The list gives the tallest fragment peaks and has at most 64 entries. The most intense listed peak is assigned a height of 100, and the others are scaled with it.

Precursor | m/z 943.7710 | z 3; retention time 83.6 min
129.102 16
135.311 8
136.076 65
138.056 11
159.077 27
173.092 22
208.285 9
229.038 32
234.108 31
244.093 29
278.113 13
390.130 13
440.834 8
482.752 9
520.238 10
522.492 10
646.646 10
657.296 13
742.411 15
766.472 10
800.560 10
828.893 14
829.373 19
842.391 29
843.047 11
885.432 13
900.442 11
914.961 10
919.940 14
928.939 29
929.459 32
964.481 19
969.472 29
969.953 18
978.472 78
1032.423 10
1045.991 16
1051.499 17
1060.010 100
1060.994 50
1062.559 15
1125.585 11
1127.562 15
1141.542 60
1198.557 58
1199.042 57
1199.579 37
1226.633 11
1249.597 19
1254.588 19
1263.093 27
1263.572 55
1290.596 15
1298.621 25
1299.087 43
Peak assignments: 234.108 y3 | 520.238 b5 | 657.296 b6 | 828.893 b15++ | 885.432 b16++ | 928.939 b17++ | 978.472 b18++ | 1060.010 b19++ | 1141.542 b20++ | 1198.557 b21++ | 1263.093 b22++ | 1298.621 b23++ | 919.940 b17-H2O++ | 969.472 b18-H2O++ | 969.953 b18-NH3++ | 1051.499 b19-NH3++ | 1254.588 b22-NH3++ | 159.077 internal TG | 173.092 internal AT | 244.093 internal NE | 278.113 internal YN | 136.076 immonium Y
ID: PTGTYHGDSDLQLDRISVYYNEATGG
How sure: probable
Runners-up: none found
Mods: none
Chemical formula: C122H181N33O45
Explained intensity: 52%
Species: Homo sapiens
Precursor neutral mass: 2828.291 Da
Specificity: one end was not made by the enzyme
Stretches of unproven order: P1-Y5, G7-R15, T24-G26

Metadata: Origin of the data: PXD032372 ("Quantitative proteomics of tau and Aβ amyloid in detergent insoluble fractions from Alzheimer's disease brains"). Organism: Homo sapiens. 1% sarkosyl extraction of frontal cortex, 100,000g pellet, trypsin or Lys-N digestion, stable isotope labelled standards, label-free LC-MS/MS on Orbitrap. Experimental condition: material: frontal cortex; clinical group: Alzheimer's disease. Proteins were subjected to digestion with Lys-N. The peptide ions were fragmented by HCD; the mass spectrometer was Orbitrap Eclipse.